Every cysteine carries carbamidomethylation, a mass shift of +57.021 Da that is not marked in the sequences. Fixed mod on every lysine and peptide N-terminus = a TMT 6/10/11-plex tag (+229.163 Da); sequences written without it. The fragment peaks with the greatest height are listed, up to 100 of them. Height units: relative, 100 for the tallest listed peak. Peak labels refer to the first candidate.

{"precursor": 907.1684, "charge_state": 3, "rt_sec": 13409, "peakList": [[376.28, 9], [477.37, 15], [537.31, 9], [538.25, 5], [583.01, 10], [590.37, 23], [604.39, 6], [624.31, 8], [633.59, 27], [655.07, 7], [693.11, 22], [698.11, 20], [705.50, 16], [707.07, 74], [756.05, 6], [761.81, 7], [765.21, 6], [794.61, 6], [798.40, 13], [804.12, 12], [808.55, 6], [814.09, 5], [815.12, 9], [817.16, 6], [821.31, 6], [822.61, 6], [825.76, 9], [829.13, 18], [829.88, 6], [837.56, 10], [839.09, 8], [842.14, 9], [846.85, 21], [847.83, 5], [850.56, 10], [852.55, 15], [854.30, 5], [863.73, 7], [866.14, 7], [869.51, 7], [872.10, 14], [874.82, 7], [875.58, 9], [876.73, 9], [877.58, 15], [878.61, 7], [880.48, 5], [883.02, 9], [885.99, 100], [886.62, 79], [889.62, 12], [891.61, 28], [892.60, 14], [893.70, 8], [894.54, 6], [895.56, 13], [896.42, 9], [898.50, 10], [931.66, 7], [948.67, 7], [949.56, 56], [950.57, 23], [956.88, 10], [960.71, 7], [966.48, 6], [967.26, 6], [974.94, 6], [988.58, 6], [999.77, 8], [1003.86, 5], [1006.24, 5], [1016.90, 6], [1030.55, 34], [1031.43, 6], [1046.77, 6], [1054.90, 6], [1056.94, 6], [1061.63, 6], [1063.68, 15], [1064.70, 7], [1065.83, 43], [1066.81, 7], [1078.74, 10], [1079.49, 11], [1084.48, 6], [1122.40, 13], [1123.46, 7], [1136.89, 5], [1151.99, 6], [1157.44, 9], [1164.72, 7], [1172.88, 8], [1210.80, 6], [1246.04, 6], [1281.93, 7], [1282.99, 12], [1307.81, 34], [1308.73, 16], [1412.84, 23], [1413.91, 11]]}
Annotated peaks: [(376.28, "y1 +K"), (477.37, "y2 +T"), (590.37, "y3 +L"), (705.50, "y4 +D"), (852.55, "y5 +F"), (949.56, "y6 +P"), (1063.68, "y7 +N"), (1210.80, "y8 +F"), (1307.81, "y9 +P"), (1164.72, "b6"), (583.01, "b6++"), (633.59, "b7++ +T"), (1412.84, "b8 +F"), (707.07, "b8++"), (829.13, "b10++ +PF"), (885.99, "b11++ +N"), (1065.83, "b14++ +PFD"), (1122.40, "b15++ +L"), (1172.88, "b16++ +T"), (931.66, "y6-H2O"), (698.11, "b8-H2O++"), (950.57, "y6 M+1"), (1064.70, "y7 M+1"), (1308.73, "y9 M+1"), (1413.91, "b8 M+1")]
Potential peptides:
* TFKEAETFPFNPFDLTK	secure
Formula: C121[13C]12H198N23[15N]3O34 | Share of listed intensity explained: 45% | Neutral mass: 2718.483 Da | Termini: one end was not made by the enzyme | Residues the ladder does not order: T1-E6

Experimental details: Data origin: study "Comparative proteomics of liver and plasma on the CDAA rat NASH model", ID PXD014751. The material is from Rattus norvegicus. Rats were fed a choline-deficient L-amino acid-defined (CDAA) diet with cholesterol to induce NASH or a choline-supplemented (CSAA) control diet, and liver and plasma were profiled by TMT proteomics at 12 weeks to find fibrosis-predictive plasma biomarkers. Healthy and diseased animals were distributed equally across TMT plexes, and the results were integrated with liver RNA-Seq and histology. The sample: strain: Han Wistar (RjHan:WI); time: 12 weeks on diet; diet: CDAA and CSAA animals mixed in one TMT plex. Digested with trypsin. Spectra were acquired by CID fragmentation; the instrument was Orbitrap Fusion Lumos. MS2 resolution: low (0.5 m/z tolerance).